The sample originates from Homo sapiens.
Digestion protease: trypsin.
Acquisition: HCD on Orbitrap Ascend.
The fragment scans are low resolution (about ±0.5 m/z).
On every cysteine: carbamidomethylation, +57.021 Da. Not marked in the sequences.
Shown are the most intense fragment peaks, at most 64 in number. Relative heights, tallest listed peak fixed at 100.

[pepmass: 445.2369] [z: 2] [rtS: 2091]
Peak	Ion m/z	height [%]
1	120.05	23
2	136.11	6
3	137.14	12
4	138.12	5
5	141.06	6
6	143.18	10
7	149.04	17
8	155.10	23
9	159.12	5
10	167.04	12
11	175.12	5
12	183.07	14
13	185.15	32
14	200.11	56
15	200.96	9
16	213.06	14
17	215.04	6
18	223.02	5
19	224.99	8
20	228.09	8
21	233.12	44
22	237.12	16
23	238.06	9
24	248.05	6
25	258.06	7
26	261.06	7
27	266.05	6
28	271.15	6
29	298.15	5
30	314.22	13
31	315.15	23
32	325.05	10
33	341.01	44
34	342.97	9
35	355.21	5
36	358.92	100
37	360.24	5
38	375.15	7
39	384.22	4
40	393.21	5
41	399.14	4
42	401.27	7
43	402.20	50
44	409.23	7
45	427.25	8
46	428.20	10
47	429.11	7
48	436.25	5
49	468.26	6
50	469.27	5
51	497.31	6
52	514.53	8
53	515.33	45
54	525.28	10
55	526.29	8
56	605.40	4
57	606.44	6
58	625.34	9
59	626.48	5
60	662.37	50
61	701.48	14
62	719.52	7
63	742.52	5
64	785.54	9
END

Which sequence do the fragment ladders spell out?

The precursor at m/z 445.2369, charge 2+, has a neutral mass of 888.459 Da.

The y ions, taken from the C-terminus, build up from water plus a proton (19.018):
y? 155.10: +136.08 = unidentified residues
y? 315.15: +160.05 = C(+57.02)
y? 402.20: +87.05 = S
y? 515.33: +113.13 = L/I
y? 662.37: +147.04 = F
From: last y ion; to: whole peptide (MH+); difference: 227.10 = a gap that fits A + R, or K/Q + V, or L/I + N (order open)

b series | from N-terminus | start H+ (1.007):
b2 228.09: +227.08 = a gap that fits A + R, or K/Q + V, or L/I + N (order open)
b3 375.15: +147.06 = F

Combined: [gap 227.08]FLSC[gap 136.08]. These steps give only the mass of each gap. Any L could be I.

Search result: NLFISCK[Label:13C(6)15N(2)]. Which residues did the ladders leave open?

NL weighs 227.127, for the gap of 227.08.
K[Label:13C(6)15N(2)] weighs 136.109, for the gap of 136.08.
The whole peptide comes to 888.462 Da, against 888.459 measured.

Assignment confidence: 99%
Labelled peaks:
m/z 155.10: y1
m/z 315.15: y2
m/z 402.20: y3
m/z 515.33: y4
m/z 662.37: y5
m/z 228.09: b2
m/z 375.15: b3
m/z 137.14: y1-H2O
m/z 298.15: y2-NH3
m/z 384.22: y3-H2O
m/z 497.31: y4-H2O
m/z 200.11: a2
m/z 436.25: precursor-H2O^2
m/z 120.05: F immonium